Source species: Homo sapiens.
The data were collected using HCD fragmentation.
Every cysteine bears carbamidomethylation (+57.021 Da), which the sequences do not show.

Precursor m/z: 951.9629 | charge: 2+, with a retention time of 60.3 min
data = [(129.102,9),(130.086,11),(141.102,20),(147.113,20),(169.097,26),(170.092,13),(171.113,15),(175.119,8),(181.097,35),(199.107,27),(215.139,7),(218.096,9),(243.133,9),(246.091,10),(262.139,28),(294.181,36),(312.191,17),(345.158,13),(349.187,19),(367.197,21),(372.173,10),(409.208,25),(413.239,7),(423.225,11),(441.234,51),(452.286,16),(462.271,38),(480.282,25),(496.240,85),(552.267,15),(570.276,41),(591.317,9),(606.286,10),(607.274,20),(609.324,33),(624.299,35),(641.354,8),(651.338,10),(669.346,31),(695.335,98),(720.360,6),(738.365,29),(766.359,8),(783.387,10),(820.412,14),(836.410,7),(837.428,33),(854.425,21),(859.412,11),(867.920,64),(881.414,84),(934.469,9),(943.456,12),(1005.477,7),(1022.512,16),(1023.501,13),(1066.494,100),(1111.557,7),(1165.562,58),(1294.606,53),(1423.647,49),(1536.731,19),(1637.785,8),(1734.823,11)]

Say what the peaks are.
- 147.113: y1 +K
- 262.139: y2 +D
- 409.208: y3 +F
- 496.240: y4 +S
- 624.299: y5 +Q
- 695.335: y6 +A
- 881.414: y7 +W
- 1066.494: y9 +NA
- 1165.562: y10 +V
- 1294.606: y11 +E
- 1423.647: y12 +E
- 1536.731: y13 +L
- 1637.785: y14 +T
- 1734.823: y15 +P
- 867.920: y15^2
- 169.097: b2 +PA
- 367.197: b4 +PT
- 480.282: b5 +L
- 609.324: b6 +E
- 738.365: b7 +E
- 837.428: b8 +V
- 1022.512: b10 +NA
- 129.102: y1-18
- 130.086: y1-17
- 606.286: y5-18
- 607.274: y5-17
- 859.412: y15-17^2
- 349.187: b4-18
- 462.271: b5-18
- 591.317: b6-18
- 720.360: b7-18
- 141.102: a2
- 452.286: a5
- 943.456: precursor-17^2
- 171.113: internal PT-28
- 181.097: internal PT-18
- 199.107: internal PT
- 215.139: internal TL
- 243.133: internal LE
- 294.181: internal PTL-18
- 312.191: internal PTL
- 372.173: internal LEE
- 441.234: internal PTLE
- 570.276: internal PTLEE
- 669.346: internal PTLEEV

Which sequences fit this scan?
PAPTLEEVNAWAQSFDK (confident, 99%)

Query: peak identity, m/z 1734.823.
The peak at m/z 1734.823 belongs to y15, i.e. the last 15 residues (PTLEEVNAWAQSFDK), charge 1+.

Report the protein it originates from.
Regulator of G-protein signaling 20 (RGS20, O76081), residues 249 to 265.

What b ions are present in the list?
b2, b4, b5, b6, b7, b8 and b10.

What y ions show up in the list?
y1, y2, y3, y4, y5, y6, y7, y9, y10, y11, y12, y13, y14 and y15.